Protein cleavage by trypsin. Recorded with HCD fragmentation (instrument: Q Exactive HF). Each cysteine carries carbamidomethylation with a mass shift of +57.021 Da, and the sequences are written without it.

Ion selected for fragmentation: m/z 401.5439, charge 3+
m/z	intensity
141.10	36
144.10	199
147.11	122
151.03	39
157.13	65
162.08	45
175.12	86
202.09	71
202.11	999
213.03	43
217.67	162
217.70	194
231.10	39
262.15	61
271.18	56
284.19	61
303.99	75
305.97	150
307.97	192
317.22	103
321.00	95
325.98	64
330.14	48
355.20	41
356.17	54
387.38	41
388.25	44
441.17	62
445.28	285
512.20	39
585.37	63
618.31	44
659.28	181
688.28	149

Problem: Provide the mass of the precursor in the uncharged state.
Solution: Computed: 1201.610 Da. Method: (m/z − 1.00728) × 3.

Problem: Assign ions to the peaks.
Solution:
147.11	y1 +K
317.22	y3 +GL
388.25	y4 +A
445.28	y5 +G
356.17	b3 +FAH
659.28	b6 +STD
330.14	b6^2
441.17	HSTD internal

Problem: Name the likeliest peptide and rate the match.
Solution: FAHSTDVGAGLK (very high)

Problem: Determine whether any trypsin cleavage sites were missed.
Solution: No site was missed.

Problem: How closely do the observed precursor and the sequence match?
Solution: Computed m/z 401.5437, giving +0.6 ppm error.

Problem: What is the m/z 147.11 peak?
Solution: That peak, m/z 147.11, is y1: the last residue (K), charge 1+.

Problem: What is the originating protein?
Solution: Protein disulfide-isomerase (pdia7, Q6NXB9), residues 176 to 187.